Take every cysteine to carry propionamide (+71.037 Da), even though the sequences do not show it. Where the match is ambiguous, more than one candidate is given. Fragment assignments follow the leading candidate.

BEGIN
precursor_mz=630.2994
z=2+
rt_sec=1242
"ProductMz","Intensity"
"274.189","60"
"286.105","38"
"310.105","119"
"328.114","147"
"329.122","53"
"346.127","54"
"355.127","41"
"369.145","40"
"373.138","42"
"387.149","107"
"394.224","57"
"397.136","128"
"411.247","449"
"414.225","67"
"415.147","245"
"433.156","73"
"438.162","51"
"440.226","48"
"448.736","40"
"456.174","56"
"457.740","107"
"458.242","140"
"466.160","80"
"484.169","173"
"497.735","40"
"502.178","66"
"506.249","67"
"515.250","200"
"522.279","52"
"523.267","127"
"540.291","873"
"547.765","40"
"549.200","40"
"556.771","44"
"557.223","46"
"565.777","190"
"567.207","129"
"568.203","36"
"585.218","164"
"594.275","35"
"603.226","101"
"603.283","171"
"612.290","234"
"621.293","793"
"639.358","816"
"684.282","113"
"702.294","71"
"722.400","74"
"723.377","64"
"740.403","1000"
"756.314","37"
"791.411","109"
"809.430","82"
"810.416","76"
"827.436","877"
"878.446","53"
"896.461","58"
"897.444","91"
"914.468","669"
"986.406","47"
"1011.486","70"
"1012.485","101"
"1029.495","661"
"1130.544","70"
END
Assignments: 274.189: y2 +VR, 411.247: y3 +H, 540.291: y4 +E, 639.358: y5 +V, 740.403: y6 +T, 827.436: y7 +S, 414.225: y7²⁺, 914.468: y8 +S, 457.740: y8²⁺, 1029.495: y9 +D, 515.250: y9²⁺, 1130.544: y10 +T, 565.777: y10²⁺, 346.127: b3 +ETD, 433.156: b4 +S, 986.406: b9, 394.224: y3-NH3, 522.279: y4-H2O, 523.267: y4-NH3, 722.400: y6-H2O, 723.377: y6-NH3, 809.430: y7-H2O, 810.416: y7-NH3, 896.461: y8-H2O, 897.444: y8-NH3, 448.736: y8-H2O²⁺, 1011.486: y9-H2O, 1012.485: y9-NH3, 506.249: y9-H2O²⁺, 556.771: y10-H2O²⁺, 328.114: b3-H2O, 415.147: b4-H2O, 502.178: b5-H2O, 603.226: b6-H2O, 702.294: b7-H2O, 621.293: precursor-H2O²⁺
Call: ETDSSTVEHVR
Chance of being right: 99%
Molecular formula: C50H82N16O22; Calculated monoisotopic mass: 1258.5790 Da; Error: +4.2 ppm; Explained intensity: 79%; Cleavages seen: 9 of 10; From protein: Cytoplasmic FMR1-interacting protein 2 (CYFIP2, Q96F07); Observed mass: 1258.584 Da

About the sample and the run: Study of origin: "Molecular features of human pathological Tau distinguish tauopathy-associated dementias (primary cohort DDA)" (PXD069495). The sample was prepared from Homo sapiens. Sample conditions: material: cerebral cortex; clinical group: chronic traumatic encephalopathy; extract: sarkosyl-insoluble fraction. Proteolysis: trypsin. The mass spectrometer used for acquisition was timsTOF Pro.